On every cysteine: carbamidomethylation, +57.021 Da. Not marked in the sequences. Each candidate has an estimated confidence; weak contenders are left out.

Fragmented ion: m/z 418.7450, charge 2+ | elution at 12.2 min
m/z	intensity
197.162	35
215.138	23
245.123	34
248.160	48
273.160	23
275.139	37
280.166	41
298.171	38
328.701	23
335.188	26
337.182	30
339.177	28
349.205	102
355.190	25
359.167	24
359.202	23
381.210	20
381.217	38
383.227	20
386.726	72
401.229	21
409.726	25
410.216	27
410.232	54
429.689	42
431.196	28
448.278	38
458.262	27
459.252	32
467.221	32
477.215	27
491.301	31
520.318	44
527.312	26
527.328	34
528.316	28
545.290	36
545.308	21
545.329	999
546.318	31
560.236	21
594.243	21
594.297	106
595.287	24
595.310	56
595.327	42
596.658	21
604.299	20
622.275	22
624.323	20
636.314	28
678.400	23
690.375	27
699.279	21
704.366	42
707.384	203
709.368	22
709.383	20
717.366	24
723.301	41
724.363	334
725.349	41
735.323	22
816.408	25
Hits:
1) YKPVTTK 95%
Formula: C39H65N9O11
Precursor mass error: -5.9 ppm
Backbone bonds with an ion: 5 of 6
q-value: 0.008
Source protein: Transcription initiation factor IIB (NEF87_002283, A0ABY6HR68)
Observed mass: 835.475 Da
Peak labels:
| m/z | ion |
|---|---|
| 248.16 | y2 |
| 275.14 | b2-NH3 |
| 328.70 | y6-NH3++ |
| 337.18 | b6-NH3++ |
| 349.21 | y3 |
| 410.23 | precursor-NH3++ |
| 448.28 | y4 |
| 527.31 | y5-H2O |
| 545.33 | y5 |
| 690.38 | b6 |

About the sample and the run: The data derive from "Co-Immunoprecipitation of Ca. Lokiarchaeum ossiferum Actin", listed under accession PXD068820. The biological material was derived from Candidatus Lokiarchaeum ossiferum. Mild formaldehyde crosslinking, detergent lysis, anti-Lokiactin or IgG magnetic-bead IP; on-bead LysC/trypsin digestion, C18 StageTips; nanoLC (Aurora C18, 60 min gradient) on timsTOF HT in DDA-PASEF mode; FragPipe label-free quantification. Recorded for this sample: material: formaldehyde-crosslinked cell lysate; treatment: anti-Lokiactin antibody pull-down; extract: immunoprecipitation, on-bead digest. enzyme=trypsin. The mass spectrometer was timsTOF HT.